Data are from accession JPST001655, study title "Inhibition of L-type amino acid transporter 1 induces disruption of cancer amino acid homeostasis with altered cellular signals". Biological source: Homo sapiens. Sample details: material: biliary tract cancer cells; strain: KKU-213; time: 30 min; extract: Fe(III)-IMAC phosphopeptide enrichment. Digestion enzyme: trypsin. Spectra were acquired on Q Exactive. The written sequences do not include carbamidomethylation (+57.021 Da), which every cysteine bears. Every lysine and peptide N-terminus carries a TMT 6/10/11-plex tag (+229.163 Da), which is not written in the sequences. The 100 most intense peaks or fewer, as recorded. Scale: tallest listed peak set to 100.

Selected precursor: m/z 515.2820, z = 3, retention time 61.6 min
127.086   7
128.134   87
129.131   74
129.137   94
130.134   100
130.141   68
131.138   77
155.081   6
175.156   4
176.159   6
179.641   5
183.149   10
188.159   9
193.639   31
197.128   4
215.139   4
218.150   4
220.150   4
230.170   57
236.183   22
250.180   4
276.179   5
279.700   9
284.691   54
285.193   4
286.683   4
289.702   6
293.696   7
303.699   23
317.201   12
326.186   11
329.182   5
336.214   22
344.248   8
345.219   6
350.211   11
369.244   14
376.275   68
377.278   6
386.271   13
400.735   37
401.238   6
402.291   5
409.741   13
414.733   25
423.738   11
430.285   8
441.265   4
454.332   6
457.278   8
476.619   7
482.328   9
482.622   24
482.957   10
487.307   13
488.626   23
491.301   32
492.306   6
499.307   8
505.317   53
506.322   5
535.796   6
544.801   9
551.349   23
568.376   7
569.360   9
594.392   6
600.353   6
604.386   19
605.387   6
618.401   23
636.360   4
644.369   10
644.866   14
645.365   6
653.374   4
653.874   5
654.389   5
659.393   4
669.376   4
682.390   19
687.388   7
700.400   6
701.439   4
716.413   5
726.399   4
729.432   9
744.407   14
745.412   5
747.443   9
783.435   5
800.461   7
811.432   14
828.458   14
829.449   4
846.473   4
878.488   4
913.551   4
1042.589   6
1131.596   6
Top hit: RLS[Phospho]MEIEK
Probability correct: 0.99
Calculated monoisotopic mass: 1542.8247 Da
Mass error: -0.3 ppm
Share of listed intensity explained: 60%
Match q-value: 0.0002
Protein match: Merlin (NF2, P35240)
Residues: 516-523
Taxon: Homo sapiens
Stretches of unproven order: none
Matched peaks:
130.134  tag reporter
129.137  tag reporter
128.134  tag reporter
131.138  tag reporter
129.131  tag reporter
376.275  y1
130.141  tag reporter
230.170  intact tag
284.691  b3-H3PO4^2+
505.317  y2
193.639  b1^2+
414.733  b5-H3PO4^2+
482.622  prec-H3PO4^3+
618.401  y3
828.458  b5-H3PO4
386.271  b1
487.307  y2-H2O
350.211  b4-H3PO4^2+
482.957  prec-H3PO4^3+ M+1
482.328  b2-NH3
747.443  y4
729.432  y4-H2O
568.376  b3-H3PO4
377.278  y1 M+1
535.796  b7-H3PO4^2+
506.322  y2 M+1
285.193  b3-H3PO4^2+ M+1
250.180  b2^2+
878.488  y5